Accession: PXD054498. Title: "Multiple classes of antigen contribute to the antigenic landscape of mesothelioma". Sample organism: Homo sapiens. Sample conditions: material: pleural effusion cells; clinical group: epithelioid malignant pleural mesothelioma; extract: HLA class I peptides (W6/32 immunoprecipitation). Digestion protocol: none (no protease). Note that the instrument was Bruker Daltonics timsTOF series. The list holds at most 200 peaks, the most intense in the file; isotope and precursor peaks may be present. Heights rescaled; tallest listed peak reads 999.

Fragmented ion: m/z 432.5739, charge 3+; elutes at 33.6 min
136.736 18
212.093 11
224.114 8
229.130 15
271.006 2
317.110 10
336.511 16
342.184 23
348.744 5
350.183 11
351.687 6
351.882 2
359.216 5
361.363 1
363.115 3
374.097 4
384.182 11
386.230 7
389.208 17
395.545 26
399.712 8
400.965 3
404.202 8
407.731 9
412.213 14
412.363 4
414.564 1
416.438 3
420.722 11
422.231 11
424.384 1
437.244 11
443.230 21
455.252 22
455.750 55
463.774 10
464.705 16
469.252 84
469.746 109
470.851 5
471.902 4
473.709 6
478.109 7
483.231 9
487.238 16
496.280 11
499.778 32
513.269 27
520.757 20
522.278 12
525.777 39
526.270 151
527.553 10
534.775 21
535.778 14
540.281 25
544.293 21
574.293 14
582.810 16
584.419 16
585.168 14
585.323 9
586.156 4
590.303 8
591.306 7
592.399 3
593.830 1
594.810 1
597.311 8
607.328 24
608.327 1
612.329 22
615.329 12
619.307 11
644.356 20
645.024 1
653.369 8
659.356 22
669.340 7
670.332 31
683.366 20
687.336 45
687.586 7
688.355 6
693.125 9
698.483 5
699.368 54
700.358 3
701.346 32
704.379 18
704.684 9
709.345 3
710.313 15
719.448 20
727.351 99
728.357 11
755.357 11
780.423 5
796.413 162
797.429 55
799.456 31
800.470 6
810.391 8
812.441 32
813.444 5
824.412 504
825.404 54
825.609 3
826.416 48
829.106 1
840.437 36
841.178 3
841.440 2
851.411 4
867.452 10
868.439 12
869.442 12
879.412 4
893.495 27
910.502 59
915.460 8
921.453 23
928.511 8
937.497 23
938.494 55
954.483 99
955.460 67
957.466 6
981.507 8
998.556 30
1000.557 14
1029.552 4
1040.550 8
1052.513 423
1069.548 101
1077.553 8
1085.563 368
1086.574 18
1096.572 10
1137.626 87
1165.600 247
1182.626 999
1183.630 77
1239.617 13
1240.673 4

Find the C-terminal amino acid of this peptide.
L/I, that is, leucine or isoleucine.

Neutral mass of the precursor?
Take the m/z, subtract 1.00728, multiply what remains by 3, and you get 1294.700 Da.

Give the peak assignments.
  359.216 y3+
  496.280 y4+
  799.456 y6+
  998.556 y8+
  499.778 y8++
  1085.563 y9+
  1182.626 y10+
  653.369 b6+
  937.497 b8+
  469.252 b8++
  525.777 b9++
  582.810 b10++
  910.502 y7-NH3+
  455.750 y7-NH3++
  981.507 y8-NH3+
  534.775 y9-NH3++
  1165.600 y10-NH3+
  574.293 b10-NH3++
  384.182 internal-PSAQ
  443.230 internal-SAQR
  540.281 internal-PSAQR
  800.470 y6+ 13C
  1086.574 y9+ 13C
  1183.630 y10+ 13C

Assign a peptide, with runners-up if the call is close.
#1 LPSAQRFHINL 0.99

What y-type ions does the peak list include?
y3, y4, y6, y8, y9 and y10.

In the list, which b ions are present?
b6, b8, b9 and b10.